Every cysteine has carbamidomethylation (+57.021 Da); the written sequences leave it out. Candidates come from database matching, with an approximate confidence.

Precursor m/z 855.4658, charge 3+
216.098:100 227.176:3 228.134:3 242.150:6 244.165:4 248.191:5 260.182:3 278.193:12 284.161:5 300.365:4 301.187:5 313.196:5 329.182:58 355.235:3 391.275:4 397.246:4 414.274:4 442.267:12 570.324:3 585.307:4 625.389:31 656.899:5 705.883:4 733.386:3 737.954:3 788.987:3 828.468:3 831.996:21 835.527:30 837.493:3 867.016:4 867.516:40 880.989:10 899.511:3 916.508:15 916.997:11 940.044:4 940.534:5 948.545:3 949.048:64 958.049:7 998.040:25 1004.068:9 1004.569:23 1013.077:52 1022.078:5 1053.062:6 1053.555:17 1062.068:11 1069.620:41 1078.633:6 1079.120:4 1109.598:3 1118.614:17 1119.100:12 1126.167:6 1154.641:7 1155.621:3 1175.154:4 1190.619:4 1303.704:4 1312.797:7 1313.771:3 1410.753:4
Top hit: TNILQYASTR(+6.02)PPTLS(+79.97)PIPHIPR(+6.02)
Match probability: 85%
Next best: TNILQYASTR(+6.02)PPT(+79.97)LSPIPHIPR(+6.02) (10%)
Modified residues: a heavy SILAC label on R10, phosphorylation on S15 and a heavy SILAC label on R22 | Chemical formula: C100[13C]12H183N32O34P | Precursor error: +1.6 ppm | Matched intensity: 82% | Bonds covered: 11 of 21 | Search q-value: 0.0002 | Observed mass: 2563.376 Da
Peaks accounted for (best match):
216.098 100 b2
227.176 3 IL internal
228.134 3 NI internal
242.150 6 LQ internal
244.165 4 ?
248.191 5 ?
260.182 3 y2-H2O
278.193 12 y2
284.161 5 ?
300.365 4 ?
301.187 5 a3
313.196 5 y5^2+
329.182 58 b3
355.235 3 ILQ internal
391.275 4 y3
397.246 4 ?
414.274 4 a4
442.267 12 b4
570.324 3 b5
585.307 4 ?
625.389 31 y5
656.899 5 y12-H3PO4^2+
705.883 4 y12^2+
733.386 3 b6
737.954 3 y13-H3PO4^2+
788.987 3 ?
828.468 3 y14-H2O^2+
831.996 21 y15-H3PO4^2+
835.527 30 y7
837.493 3 ?
867.016 4 ?
867.516 40 y16-H3PO4^2+
880.989 10 y15^2+
899.511 3 ?
916.508 15 y16^2+
916.997 11 ?
940.044 4 ?
940.534 5 ?
948.545 3 ?
949.048 64 y17-H3PO4^2+
958.049 7 ?
998.040 25 y17^2+
1004.068 9 ?
1004.569 23 ?
1013.077 52 y18-H3PO4^2+
1022.078 5 ?
1053.062 6 y18-H2O^2+
1053.555 17 y18-NH3^2+
1062.068 11 y18^2+
1069.620 41 y19-H3PO4^2+
1078.633 6 ?
1079.120 4 ?
1109.598 3 y19-H2O^2+
1118.614 17 y19^2+
1119.100 12 ?
1126.167 6 y20-H3PO4^2+
1154.641 7 b10
1155.621 3 ?
1175.154 4 y20^2+
1190.619 4 ?
1303.704 4 ?
1312.797 7 y12-H3PO4
1313.771 3 ?
1410.753 4 y12

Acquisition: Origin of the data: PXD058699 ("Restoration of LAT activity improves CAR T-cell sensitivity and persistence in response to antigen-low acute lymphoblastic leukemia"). This one is from Homo sapiens. Experimental condition: strain: Jurkat (CD22BBz CAR clone) co-incubated with NALM6; material: cells; time: 15 min co-incubation; extract: phosphopeptides (TiO2 and Fe-NTA enrichment); fraction: high pH fraction 6. Cleaved with trypsin. Instrument and fragmentation method: Q Exactive HF-X, HCD.